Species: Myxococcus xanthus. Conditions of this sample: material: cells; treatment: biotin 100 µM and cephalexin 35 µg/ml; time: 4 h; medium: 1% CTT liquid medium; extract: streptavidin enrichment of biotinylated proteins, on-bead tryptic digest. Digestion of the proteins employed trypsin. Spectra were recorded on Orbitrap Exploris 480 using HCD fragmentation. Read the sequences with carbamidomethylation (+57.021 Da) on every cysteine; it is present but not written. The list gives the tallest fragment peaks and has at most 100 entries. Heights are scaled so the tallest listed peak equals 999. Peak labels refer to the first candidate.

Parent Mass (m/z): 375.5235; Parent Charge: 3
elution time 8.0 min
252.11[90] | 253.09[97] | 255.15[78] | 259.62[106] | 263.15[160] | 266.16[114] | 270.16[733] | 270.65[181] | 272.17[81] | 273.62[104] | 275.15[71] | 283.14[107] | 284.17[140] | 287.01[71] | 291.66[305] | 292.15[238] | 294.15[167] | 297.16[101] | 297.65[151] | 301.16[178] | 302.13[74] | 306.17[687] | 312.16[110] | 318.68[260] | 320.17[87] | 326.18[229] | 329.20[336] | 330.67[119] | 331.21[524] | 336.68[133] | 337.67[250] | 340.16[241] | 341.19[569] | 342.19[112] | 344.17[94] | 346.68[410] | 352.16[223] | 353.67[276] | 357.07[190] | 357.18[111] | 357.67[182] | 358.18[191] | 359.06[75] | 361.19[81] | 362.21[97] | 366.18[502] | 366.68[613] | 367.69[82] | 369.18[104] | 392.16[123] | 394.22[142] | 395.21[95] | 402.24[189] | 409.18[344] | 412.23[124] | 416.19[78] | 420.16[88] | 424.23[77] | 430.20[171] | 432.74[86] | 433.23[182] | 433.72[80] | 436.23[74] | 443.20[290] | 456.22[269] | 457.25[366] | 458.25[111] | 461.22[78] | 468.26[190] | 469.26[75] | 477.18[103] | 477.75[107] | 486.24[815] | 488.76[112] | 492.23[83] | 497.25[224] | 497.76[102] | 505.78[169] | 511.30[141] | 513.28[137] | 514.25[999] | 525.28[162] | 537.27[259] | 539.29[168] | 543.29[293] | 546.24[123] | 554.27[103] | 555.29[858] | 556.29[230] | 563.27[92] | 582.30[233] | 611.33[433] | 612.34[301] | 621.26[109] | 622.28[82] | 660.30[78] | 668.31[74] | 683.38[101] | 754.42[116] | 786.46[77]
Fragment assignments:
272.17 → y(2) +PR
329.20 → y(3) +G
457.25 → y(4) +Q
611.33 → y(6) +PG
306.17 → y(6)(2+)
456.22 → y(10)(2+)
443.20 → b(5)
668.31 → b(8) +APG
255.15 → y(2)-17
312.16 → y(3)-17
497.25 → y(5)-17
297.65 → y(6)-17(2+)
301.16 → a(3)
Peptide matches:
#1 GRDGGAPGQGPR (0.99)
PTMs: none; Formula: C44H73N19O16; Theoretical neutral mass: 1123.5483 Da; Precursor error: +0.4 ppm; Intensity explained: 16%; Precursor neutral mass: 1123.549 Da; Residues the ladder does not order: G1-R2, D3-G5, P7-G8, P11-R12